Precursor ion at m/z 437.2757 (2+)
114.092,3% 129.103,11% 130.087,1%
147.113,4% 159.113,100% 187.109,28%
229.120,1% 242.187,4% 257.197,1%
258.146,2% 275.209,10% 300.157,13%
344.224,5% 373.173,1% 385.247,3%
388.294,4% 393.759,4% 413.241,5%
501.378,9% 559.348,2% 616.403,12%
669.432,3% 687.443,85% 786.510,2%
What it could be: {"VSAVELKK": "55%", "SVAVELKK": "40%"}
The peaks leave doubt about the order of one residue pair.
Fragment ions, assuming the first: 129.103 (y_1-H2O), 130.087 (y_1-NH3), 147.113 (y_1), 159.113 (a_2), 187.109 (b_2), 229.120 (int VE), 242.187 (int LK), 257.197 (y_2-H2O), 258.146 (b_3), 275.209 (y_2), 300.157 (int AVE), 344.224 (y_6²⁺), 388.294 (y_3), 413.241 (int AVEL), 616.403 (y_5), 669.432 (y_6-H2O), 687.443 (y_6)

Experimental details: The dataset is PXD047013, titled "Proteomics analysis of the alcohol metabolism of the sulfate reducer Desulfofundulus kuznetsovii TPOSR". The sample originates from Desulfofundulus sp. TPOSR. Experimental condition: strain: TPOSR (DSM 110707); genome: GCF_011393055.1; material: cells; treatment: lactate (20 mM) as electron donor; time: mid-exponential phase. Protein cleavage by trypsin. Data were collected with HCD fragmentation on Orbitrap Exploris 480.